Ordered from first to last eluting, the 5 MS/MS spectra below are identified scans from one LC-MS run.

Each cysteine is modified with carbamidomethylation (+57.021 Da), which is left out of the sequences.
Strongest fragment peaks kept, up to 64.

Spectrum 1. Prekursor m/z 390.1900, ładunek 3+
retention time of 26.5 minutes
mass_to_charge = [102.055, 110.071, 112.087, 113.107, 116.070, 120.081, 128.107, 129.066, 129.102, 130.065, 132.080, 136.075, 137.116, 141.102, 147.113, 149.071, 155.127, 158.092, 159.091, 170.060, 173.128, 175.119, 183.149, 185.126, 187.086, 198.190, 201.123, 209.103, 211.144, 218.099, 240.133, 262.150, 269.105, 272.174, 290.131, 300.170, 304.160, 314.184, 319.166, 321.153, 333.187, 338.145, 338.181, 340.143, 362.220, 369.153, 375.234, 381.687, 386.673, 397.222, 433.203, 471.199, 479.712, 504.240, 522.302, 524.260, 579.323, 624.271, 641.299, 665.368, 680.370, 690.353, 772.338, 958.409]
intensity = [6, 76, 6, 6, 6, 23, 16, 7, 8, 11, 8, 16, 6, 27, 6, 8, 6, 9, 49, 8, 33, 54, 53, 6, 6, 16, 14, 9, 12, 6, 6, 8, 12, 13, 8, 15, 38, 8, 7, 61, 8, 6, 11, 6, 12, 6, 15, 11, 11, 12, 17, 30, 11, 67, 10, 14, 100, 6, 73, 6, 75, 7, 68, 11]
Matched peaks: 110.071 imm. H, 641.299 y5+, 772.338 y6+, 504.240 y4+, 321.153 y5++, 175.119 y1+, 183.149 a2+, 159.091 imm. W, 304.160 y2+, 471.199 y7-NH3++, 433.203 y3+, 300.170 int. IW, 272.174 int. IW-CO, 397.222 b3+, 211.144 b2+, 269.105 int. MH, 386.673 y6++, 479.712 y7++, 958.409 y7+, 209.103 int. HA, 158.092 y1-NH3+, 624.271 y5-NH3+, 112.087 imm. R-NH3, 338.145 int. HAE, 102.055 imm. E, 340.143 int. MHA
Best match: PIWMHAEER - very high
Formula: C52H77N15O14S
Explained intensity: 57%

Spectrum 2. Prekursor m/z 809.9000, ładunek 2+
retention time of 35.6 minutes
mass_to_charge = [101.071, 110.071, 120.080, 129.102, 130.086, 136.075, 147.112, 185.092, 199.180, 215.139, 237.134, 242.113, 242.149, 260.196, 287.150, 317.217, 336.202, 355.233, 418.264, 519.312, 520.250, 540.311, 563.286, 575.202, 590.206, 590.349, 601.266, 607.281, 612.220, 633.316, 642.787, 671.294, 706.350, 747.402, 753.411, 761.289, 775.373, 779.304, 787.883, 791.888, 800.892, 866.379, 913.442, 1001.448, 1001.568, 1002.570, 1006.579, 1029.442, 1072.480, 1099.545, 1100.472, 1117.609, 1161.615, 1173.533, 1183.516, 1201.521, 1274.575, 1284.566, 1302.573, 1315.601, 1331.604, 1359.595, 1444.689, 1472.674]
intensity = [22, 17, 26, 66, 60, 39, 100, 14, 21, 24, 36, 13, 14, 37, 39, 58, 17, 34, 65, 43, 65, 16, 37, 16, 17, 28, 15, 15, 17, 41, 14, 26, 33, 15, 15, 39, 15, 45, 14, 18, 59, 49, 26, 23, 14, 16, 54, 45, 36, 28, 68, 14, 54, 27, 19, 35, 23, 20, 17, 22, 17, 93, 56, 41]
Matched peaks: 147.112 y1+, 1359.595 b12+, 1100.472 b9+, 129.102 y1-H2O+, 418.264 y4+, 520.250 b4+, 130.086 y1-NH3+, 800.892 precursor-H2O++, 317.217 y3+, 1444.689 a13+, 866.379 b7+, 1029.442 b8+, 519.312 y5+, 1472.674 b13+, 136.075 imm. Y, 287.150 b2-NH3+, 260.196 y2+, 1072.480 a9+, 1201.521 b10+, 706.350 b6+, 1099.545 y10+, 590.349 y6+, 1173.533 a10+, 913.442 y8+, 120.080 imm. F, 671.294 b12-H2O++, 1001.448 a8+, 1274.575 a11+, 1284.566 b11-H2O+, 1183.516 b10-H2O+, 1302.573 b11+, 1331.604 a12+, 607.281 b5+, 753.411 y7+, 601.266 b10++, 642.787 b11-H2O++
Best match: FRTDSVCYATTGLK - very high
Formula: C70H111N19O23S
Explained intensity: 68%

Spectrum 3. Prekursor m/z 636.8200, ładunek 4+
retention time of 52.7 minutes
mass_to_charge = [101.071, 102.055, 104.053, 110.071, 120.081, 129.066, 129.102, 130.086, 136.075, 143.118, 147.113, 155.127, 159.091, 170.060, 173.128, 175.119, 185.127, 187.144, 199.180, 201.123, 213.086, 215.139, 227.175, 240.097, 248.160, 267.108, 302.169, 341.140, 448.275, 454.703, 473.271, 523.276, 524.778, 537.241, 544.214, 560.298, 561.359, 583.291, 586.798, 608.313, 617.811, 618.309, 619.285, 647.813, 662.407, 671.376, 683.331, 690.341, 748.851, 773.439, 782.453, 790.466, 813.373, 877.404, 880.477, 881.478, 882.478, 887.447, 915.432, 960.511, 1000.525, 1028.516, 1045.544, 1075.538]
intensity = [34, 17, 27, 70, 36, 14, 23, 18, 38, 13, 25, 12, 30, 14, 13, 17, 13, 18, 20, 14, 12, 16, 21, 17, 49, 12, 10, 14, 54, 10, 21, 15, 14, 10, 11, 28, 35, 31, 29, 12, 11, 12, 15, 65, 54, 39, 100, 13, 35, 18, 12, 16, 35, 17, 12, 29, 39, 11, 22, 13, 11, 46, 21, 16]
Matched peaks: 683.331 b12++, 110.071 imm. H, 647.813 b11++, 662.407 y6+, 448.275 y4+, 248.160 y2+, 1028.516 b9+, 748.851 b13++, 813.373 b14++, 561.359 y5+, 101.071 imm. Q, 583.291 b10++, 104.053 imm. M, 147.113 y1+, 129.102 y1-H2O+, 915.432 b8+, 773.439 y7-NH3+, 187.144 int. TI-CO, 130.086 y1-NH3+, 877.404 b15++, 102.055 imm. E, 790.466 y7+, 215.139 int. TI, 201.123 int. IS, 185.127 int. AI, 173.128 int. IS-CO, 267.108 int. HE, 1000.525 a9+, 302.169 int. TIS
Best match: MDVRDQVAIHEAMEQQTISITK at M+1 - high
Formula: C106H179N31O37S2
Explained intensity: 58%

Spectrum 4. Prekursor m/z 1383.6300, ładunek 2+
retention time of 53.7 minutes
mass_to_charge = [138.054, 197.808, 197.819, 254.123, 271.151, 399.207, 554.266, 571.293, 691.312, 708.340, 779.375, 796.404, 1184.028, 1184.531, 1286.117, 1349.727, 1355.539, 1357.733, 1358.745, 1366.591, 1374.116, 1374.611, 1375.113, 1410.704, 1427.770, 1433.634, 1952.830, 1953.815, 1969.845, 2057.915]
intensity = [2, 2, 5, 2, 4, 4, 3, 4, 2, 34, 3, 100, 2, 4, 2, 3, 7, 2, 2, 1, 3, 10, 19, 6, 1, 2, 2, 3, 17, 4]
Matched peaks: 796.404 y7+, 708.340 b6+, 1375.113 precursor-NH3++ M+1, 1969.845 b17+, 1374.611 precursor-NH3++, 1355.539 b12+, 1410.704 y12+, 2057.915 y18+, 271.151 b2+, 1184.531 y10+, 571.293 y5+, 399.207 b3+, 554.266 y5-NH3+, 779.375 y7-NH3+, 1374.116 precursor-H2O++, 691.312 b6-NH3+, 1184.028 y21++, 1952.830 b17-NH3+, 254.123 b2-NH3+
Best match: NRQPPDSGPMCDLLWSDPQPQNGR at M+1 - high
Formula: C115H177N37O39S2
Explained intensity: 90%

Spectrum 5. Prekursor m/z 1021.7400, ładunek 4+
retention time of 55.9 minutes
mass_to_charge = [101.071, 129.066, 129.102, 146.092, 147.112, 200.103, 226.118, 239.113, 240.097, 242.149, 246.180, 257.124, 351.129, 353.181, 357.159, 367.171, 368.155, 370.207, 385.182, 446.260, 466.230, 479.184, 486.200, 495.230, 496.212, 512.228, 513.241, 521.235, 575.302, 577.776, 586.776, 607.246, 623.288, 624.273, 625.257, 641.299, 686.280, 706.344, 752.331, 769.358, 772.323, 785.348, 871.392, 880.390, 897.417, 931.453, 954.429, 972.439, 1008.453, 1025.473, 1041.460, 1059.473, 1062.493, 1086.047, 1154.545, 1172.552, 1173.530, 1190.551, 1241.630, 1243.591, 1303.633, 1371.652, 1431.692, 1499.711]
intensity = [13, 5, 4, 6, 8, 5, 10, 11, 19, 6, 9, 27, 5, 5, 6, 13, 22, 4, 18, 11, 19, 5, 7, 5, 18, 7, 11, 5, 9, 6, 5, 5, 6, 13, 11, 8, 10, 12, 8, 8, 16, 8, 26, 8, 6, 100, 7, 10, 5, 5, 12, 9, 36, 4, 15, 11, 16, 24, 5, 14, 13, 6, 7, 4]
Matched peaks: 931.453 y8+, 1062.493 y9+, 257.124 int. QQ, 871.392 b7+, 1190.551 y10+, 240.097 b4-NH3++, 466.230 y8++, 385.182 int. QQQ, 496.212 b4+, 772.323 b6+, 1173.530 y10-NH3+, 1154.545 b10-H2O+, 1243.591 b11+, 101.071 imm. Q, 1303.633 y11+, 367.171 b3+, 1041.460 b9-H2O+, 706.344 y6+, 513.241 int. QQQQ, 625.257 b5+, 1172.552 b10+, 446.260 y4+, 226.118 int. PQ, 972.439 b8+, 686.280 int. PQMEAE, 1059.473 b9+, 246.180 y2+, 575.302 y5+, 147.112 y1+, 954.429 b8-H2O+, 486.200 int. PQME, 1431.692 y12+, 577.776 b10-H2O++, 242.149 int. QL, 1371.652 b12+, 357.159 int. QMP, 521.235 b9-H2O++, 586.776 b10++, 607.246 b5-H2O+, 200.103 int. AQ, 479.184 b4-NH3+, 1499.711 b13+, 129.102 y1-H2O+, 370.207 int. QQL
Best match: TQHEEFVTSLAQQQQQQQQQQQQLQMPQMEAEVK at M+1 - high
Formula: C170H272N52O61S2
Explained intensity: 80%

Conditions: Sample species: Homo sapiens. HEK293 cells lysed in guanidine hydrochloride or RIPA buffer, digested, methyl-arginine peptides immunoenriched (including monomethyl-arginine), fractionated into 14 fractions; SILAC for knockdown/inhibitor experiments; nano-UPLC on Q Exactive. Sample conditions: strain: HEK293; material: cells; extract: total proteome; method: SILAC labelling; fraction: 02. Digestion protease: trypsin. The spectra were recorded with HCD fragmentation.